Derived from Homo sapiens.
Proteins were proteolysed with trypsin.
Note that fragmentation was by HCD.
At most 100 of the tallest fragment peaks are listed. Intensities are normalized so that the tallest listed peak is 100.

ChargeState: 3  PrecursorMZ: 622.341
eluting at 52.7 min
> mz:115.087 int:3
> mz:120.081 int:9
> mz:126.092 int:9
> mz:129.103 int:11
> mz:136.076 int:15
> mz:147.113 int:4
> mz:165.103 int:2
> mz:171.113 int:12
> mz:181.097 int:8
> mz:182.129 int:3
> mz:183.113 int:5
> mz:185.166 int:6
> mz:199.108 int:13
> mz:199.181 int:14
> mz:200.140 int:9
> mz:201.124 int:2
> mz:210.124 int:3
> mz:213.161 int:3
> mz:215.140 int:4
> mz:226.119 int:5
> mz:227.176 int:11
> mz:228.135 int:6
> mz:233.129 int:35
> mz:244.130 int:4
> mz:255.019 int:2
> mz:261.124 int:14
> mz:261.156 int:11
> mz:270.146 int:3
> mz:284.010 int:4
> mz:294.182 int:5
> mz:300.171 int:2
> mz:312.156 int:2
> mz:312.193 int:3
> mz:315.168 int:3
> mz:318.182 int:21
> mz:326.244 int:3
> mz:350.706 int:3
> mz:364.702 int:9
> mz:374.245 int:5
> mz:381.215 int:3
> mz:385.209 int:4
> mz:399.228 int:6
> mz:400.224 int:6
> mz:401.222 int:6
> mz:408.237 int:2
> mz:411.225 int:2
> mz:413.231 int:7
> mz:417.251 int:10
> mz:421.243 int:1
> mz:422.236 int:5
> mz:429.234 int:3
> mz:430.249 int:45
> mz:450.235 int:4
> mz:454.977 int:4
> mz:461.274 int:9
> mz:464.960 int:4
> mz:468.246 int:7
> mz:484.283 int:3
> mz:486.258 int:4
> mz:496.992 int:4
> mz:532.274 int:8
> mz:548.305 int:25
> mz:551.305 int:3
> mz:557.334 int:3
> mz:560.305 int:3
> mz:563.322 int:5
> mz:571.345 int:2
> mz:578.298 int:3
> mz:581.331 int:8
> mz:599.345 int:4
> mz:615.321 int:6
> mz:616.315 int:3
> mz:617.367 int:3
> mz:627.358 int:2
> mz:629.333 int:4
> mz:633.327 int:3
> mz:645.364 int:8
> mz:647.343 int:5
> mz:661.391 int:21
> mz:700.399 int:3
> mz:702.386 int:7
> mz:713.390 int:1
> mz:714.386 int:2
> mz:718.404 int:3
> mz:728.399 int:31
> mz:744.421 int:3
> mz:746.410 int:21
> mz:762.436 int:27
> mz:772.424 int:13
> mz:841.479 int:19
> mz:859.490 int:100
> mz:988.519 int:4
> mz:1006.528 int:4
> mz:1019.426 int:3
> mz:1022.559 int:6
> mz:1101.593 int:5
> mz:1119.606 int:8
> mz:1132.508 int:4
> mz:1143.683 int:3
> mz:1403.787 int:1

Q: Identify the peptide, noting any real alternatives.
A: [Acetyl]-FKVDLTPYPTISSINK [high]

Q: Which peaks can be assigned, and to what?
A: 859.490 = y8; 430.249 = y8++; 233.129 = internal PY-CO; 728.399 = b6-H2O; 762.436 = y7; 548.305 = y5; 661.391 = y6; 318.182 = b2; 746.410 = b6; 841.479 = y8-H2O; 136.076 = immonium Y; 261.124 = internal PY; 199.108 = internal TP; 171.113 = internal TP-CO; 129.103 = y1-H2O; 261.156 = y2; 417.251 = b3; 200.140 = internal IN-CO; 364.702 = b6-H2O++; 461.274 = y4; 120.081 = immonium F; 532.274 = b4; 1119.606 = y10; 645.364 = b5; 181.097 = internal TP-H2O; 413.231 = b7-H2O++; 228.135 = internal IN; 400.224 = b3-NH3; 399.228 = internal PTIS; 1022.559 = y9; 422.236 = b7++; 374.245 = y3; 294.182 = internal LTP-H2O; 1101.593 = y10-H2O; 183.113 = internal IS-H2O; 215.140 = internal LT; 147.113 = y1; 988.519 = b8-H2O; 486.258 = internal PTISS; 599.345 = internal PTISSI; 1006.528 = b8; 244.130 = y2-NH3; 429.234 = internal VDLT; 617.367 = a5; 560.305 = y10++; 744.421 = y7-H2O; 315.168 = internal SIN; 551.305 = y10-H2O++; 312.193 = internal LTP; 300.171 = b2-H2O; 201.124 = internal IS; 627.358 = b5-H2O; 421.243 = y8-H2O++

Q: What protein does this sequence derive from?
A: Maleylacetoacetate isomerase (GSTZ1, O43708), residues 176 to 191.

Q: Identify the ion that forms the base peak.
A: The peak at m/z 859.490 comes from y8, that is, the last 8 residues (PTISSINK), charge 1+.